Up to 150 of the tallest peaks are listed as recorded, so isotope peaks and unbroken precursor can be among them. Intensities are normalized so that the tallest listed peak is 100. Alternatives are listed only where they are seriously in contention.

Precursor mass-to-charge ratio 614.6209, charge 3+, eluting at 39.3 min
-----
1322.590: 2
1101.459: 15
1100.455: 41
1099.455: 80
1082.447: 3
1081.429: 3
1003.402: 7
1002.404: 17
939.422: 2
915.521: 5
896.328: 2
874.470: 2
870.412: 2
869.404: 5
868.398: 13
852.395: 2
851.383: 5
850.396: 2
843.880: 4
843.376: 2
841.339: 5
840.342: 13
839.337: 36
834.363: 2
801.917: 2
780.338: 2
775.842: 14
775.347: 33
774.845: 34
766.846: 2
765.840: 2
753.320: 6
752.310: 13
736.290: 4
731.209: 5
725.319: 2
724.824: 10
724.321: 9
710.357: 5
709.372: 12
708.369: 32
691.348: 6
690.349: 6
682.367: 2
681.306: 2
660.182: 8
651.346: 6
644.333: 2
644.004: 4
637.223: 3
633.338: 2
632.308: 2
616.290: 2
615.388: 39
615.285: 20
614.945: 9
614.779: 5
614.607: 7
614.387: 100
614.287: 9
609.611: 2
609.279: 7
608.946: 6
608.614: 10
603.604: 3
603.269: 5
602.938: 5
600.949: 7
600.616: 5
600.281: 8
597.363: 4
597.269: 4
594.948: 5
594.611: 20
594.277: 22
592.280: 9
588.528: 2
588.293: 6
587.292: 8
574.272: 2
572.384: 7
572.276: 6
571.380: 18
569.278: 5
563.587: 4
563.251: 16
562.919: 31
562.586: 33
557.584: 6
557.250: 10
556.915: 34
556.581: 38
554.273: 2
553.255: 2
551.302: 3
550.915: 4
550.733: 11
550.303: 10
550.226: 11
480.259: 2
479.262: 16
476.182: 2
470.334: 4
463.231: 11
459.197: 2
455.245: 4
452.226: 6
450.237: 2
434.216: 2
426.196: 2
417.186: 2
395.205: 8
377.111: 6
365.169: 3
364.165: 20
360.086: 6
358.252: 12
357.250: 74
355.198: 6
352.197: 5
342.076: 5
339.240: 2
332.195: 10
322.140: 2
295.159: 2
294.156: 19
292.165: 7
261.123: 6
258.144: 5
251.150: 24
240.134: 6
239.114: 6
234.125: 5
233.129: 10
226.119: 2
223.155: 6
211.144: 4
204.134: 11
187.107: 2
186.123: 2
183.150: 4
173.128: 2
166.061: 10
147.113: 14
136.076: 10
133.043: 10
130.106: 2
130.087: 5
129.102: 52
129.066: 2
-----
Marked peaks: a1 129.102 | y1-17 130.087 | a1 isotope 130.106 | imm. C(cam) 133.043 | imm. Y 136.076 | y1 147.113 | y2-18 186.123 | y2-17 187.107 | y2 204.134 | internal PY-28 233.129 | internal HT 239.114 | internal PY 261.123 | internal YK 292.165 | b2 294.156 | b2 isotope 295.159 | internal TGY 322.140 | y3 364.165 | y3 isotope 365.169 | internal SC[+57.0215]E 377.111 | b3 395.205 | b4-18 434.216 | internal TGYK 450.237 | b4 452.226 | internal HTGY 459.197 | y4 463.231 | internal SC[+57.0215]EV 476.182 | y9^2 550.226 | y14^3 562.586 | y14^3 isotope 562.919 | y14^3 2nd isotope 563.251 | y14^3 3rd isotope 563.587 | y5 592.280 | p-18^3 608.614 | p-18^3 isotope 608.946 | p-18^3 2nd isotope 609.279 | p-18^3 3rd isotope 609.611 | b11-18^2 681.306 | y12^2 724.321 | y12^2 isotope 724.824 | y12^2 2nd isotope 725.319 | y6 752.310 | y6 isotope 753.320 | y13-18^2 765.840 | y13^2 774.845 | y13^2 isotope 775.347 | y13^2 2nd isotope 775.842 | y14-18^2 834.363 | y7 839.337 | y7 isotope 840.342 | y7 2nd isotope 841.339 | y14^2 843.376 | y8 1002.404 | y8 isotope 1003.402 | y9 1099.455 | y9 isotope 1100.455 | y9 2nd isotope 1101.459
Proposed sequence: [+43.0058]-IHTGYKPYSC[+57.0215]EVC[+57.0215]GK
Confidence in the match: 0.90
Other candidates: -
Modifications: carbamylation on the N-terminus, carbamidomethylation on C10 and carbamidomethylation on C13
Elemental formula: C79H120N22O25S2
Calculated monoisotopic mass: 1840.8236 Da
Precursor mass error: +9.3 ppm
Bonds covered: 13 of 14
Protein match: Zinc finger and BTB domain-containing protein 14 (ZBTB14, O43829)
Location: 326-340

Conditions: The sample was taken from Homo sapiens. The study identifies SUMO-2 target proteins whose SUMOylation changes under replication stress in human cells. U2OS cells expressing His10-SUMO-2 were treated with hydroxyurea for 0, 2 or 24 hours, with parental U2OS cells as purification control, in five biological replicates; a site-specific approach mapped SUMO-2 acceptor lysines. Recorded for this sample: strain: U2OS; treatment: untreated; time: 0 h; extract: His10-SUMO-2 conjugate purification (denaturing). Digested with trypsin. Fragmentation mode: HCD.